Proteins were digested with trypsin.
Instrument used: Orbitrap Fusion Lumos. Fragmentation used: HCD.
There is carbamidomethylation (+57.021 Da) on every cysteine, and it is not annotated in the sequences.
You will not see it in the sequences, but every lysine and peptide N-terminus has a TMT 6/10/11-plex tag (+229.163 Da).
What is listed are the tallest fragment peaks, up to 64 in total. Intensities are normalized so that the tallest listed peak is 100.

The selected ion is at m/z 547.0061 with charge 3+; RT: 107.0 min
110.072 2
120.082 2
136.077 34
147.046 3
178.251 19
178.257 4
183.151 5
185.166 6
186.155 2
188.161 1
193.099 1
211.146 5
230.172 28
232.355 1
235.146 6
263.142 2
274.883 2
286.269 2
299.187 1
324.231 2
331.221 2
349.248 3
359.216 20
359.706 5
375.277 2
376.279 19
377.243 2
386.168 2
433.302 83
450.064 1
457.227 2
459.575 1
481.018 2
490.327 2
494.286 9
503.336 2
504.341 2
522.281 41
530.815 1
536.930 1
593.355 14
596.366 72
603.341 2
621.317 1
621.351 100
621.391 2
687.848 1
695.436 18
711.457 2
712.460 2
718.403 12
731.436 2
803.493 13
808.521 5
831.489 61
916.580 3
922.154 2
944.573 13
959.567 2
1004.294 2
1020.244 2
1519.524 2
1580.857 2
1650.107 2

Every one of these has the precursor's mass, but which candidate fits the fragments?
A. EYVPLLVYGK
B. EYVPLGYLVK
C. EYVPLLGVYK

Choose A, EYVPLLVYGK.

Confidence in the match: near certain
Marked peaks:
| m/z | ion |
|---|---|
| 136.08 | imm. Y |
| 183.15 | internal PL-CO |
| 211.15 | internal PL |
| 230.17 | intact tag |
| 235.15 | internal YV-CO |
| 263.14 | internal YV |
| 324.23 | internal PLL |
| 331.22 | a1 |
| 359.22 | b1 |
| 376.28 | y1 |
| 433.30 | y2 |
| 494.29 | a2 |
| 522.28 | b2 |
| 593.36 | a3 |
| 596.37 | y3 |
| 603.34 | b3-H2O |
| 621.35 | b3 |
| 695.44 | y4 |
| 718.40 | b4 |
| 803.49 | a5 |
| 808.52 | y5 |
| 831.49 | b5 |
| 916.58 | a6 |
| 944.57 | b6 |